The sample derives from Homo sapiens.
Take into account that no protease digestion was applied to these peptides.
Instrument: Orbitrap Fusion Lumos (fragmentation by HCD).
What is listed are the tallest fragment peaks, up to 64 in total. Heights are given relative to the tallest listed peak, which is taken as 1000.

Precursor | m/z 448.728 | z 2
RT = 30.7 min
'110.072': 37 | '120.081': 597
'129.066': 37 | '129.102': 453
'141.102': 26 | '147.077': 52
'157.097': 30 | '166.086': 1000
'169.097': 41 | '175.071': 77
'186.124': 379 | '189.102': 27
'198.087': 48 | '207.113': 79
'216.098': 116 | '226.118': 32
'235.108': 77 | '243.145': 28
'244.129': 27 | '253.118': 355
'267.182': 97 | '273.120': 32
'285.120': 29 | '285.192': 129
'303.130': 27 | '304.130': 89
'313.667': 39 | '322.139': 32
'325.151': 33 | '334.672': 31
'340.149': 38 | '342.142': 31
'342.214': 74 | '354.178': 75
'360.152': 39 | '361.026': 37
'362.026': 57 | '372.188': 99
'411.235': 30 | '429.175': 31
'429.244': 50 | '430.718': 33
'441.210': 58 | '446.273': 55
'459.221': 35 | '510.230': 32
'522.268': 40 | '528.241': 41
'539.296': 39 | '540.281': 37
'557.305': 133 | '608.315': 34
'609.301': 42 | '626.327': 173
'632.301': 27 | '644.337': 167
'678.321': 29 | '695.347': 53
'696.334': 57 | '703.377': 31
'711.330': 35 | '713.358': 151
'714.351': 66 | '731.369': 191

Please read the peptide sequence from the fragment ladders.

Precursor record: m/z 448.728 | charge 2+ | neutral mass 895.441 Da.

Reading the y ions from the C-terminus, with water plus a proton (19.018) as the start:
y1 166.086: +147.068 = F
y2 253.118: +87.032 = S
y3 340.149: +87.031 = S
y? 711.330: +371.181 = an unresolved gap
Last y ion to MH+: 185.12 = a gap that could be G + K

The b ladder begins at 1.007 (a proton) and is read from the N-terminus:
b2 186.124: +185.117 = a gap that could be G + K
b3 285.192: +99.068 = V
b4 342.214: +57.022 = G
b5 429.244: +87.030 = S
b6 557.305: +128.061 = Q
b7 644.337: +87.032 = S
b8 731.369: +87.032 = S
The last b ion falls 147.07 short of MH+ minus water, which corresponds to F

Combined: (185.117 Da)VGSQSSF. These steps give only the mass of each gap.

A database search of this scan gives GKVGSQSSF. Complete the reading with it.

Gap 185.117 -> GK (185.116)
Peptide mass: 895.440 Da (calculated).

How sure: secure, 99%
Peaks accounted for: 166.086 is y1 | 253.118 is y2 | 340.149 is y3 | 711.330 is y7 | 186.124 is b2 | 285.192 is b3 | 342.214 is b4 | 429.244 is b5 | 557.305 is b6 | 644.337 is b7 | 731.369 is b8 | 235.108 is y2-H2O | 322.139 is y3-H2O | 169.097 is b2-NH3 | 267.182 is b3-H2O | 411.235 is b5-H2O | 539.296 is b6-H2O | 540.281 is b6-NH3 | 626.327 is b7-H2O | 313.667 is b7-H2O 2+ | 713.358 is b8-H2O | 703.377 is a8 | 129.102 is VG-CO internal | 147.077 is SS-CO internal | 157.097 is VG internal | 175.071 is SS internal | 198.087 is SQ-H2O internal | 216.098 is SQ internal | 226.118 is VGS-H2O internal | 244.129 is VGS internal | 273.120 is GSQ internal | 285.120 is SQS-H2O internal | 303.130 is SQS internal | 360.152 is GSQS internal | 372.188 is VGSQ internal | 120.081 is F immonium